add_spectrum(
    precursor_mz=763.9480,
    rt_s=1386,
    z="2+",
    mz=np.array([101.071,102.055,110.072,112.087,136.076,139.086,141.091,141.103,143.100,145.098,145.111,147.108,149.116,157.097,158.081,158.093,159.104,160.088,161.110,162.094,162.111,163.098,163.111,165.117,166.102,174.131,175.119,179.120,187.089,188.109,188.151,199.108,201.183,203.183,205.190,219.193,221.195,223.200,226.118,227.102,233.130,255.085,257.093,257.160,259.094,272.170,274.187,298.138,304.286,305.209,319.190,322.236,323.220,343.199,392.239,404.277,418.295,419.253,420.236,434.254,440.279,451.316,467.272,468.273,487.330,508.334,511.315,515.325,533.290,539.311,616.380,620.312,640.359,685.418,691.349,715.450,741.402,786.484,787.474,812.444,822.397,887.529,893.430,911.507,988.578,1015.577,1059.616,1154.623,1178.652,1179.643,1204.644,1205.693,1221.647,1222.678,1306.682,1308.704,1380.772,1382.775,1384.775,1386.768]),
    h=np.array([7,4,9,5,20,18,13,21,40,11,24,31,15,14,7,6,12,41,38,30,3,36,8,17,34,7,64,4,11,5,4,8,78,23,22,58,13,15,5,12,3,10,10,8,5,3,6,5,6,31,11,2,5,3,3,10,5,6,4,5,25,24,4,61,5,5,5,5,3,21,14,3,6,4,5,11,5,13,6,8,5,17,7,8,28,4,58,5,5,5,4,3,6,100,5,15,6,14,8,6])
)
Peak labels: 175.12 is y1 +R | 274.19 is y2 +V | 515.33 is y5 +AAV | 616.38 is y6 +T | 715.45 is y7 +V | 786.48 is y8 +A | 887.53 is y9 +T | 988.58 is y10 +T | 1059.62 is y11 +A | 468.27 is b1 +(+304.21)-Y | 539.31 is b2 +A | 640.36 is b3 +T | 741.40 is b4 +T | 812.44 is b5 +A | 911.51 is b6 +V | 1154.62 is b9 +TAA | 158.09 is y1-NH3 | 257.16 is y2-NH3 | 440.28 is a1 | 511.32 is a2 | 343.20 is AVTA internal | 112.09 is immonium R-NH3 | 136.08 is immonium Y
ID: (+304.21)-YATTAVTAAVVR
Estimated probability: 99%
Chemical formula: C61[13C]7H115N18[15N]O20
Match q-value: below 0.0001
Neutral mass: 1525.881 Da
Residues the ladder does not order: none

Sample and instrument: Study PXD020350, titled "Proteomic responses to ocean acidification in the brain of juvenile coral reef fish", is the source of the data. Source organism: Acanthochromis polyacanthus. Whole brain proteins from AllPrep flow-through, acetone precipitated, urea lysis, trypsin digestion, Sep-Pak desalting, iTRAQ 8-plex labelling of pooled samples, SCX fractionation into 15 fractions, nanoLC-MS/MS on Q Exactive HF, positive mode, top-10 HCD, three technical replicates. Sample details: material: whole brain; time: juvenile, 5 weeks old; extract: protein, tryptic peptides, SCX fractionated; mixed channels: control and elevated CO2 (short-term, long-term, inter-generational) for sensitive and tolerant parental phenotypes. Proteins were subjected to digestion with trypsin. Which instrument? Q Exactive HF.